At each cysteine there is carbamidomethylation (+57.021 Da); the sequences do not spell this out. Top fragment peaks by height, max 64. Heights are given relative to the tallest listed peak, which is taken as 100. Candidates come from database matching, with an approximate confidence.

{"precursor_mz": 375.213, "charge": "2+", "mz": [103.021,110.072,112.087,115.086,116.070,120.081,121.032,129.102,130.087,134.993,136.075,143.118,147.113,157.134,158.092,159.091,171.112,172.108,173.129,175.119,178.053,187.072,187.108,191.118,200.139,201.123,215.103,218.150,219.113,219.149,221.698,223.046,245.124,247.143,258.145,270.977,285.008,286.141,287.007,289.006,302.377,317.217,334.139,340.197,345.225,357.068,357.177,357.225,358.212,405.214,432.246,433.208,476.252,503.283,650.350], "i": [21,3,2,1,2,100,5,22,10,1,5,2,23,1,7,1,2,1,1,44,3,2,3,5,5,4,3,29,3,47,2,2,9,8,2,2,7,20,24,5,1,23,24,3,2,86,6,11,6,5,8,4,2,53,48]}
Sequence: VFADVAK [firm]
PTMs: none | Formula: C35H56N8O10 | Calculated mass: 748.4119 Da | Explained intensity: 63% | Measured neutral mass: 748.411 Da
Peak identities: imm. F = 120.081, y1-H2O = 129.102, y1-NH3 = 130.087, internal-VA-CO = 143.118, y1 = 147.113, internal-VA = 171.112, internal-AD = 187.072, internal-DV-CO = 187.108, internal-FA-CO = 191.118, y2-H2O = 200.139, y2-NH3 = 201.123, internal-DV = 215.103, y2 = 218.150, internal-FA = 219.113, a2 = 219.149, b2 = 247.143, internal-ADV = 286.141, y3 = 317.217, internal-FAD = 334.139, internal-ADVA = 357.177, a4 = 405.214, y4 = 432.246, b4 = 433.208, y5 = 503.283, y6 = 650.350

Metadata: The peptides result from digestion with trypsin. Instrument used: Orbitrap Fusion. Fragment m/z values are singly charged equivalents where a charge could be assigned, and as recorded otherwise.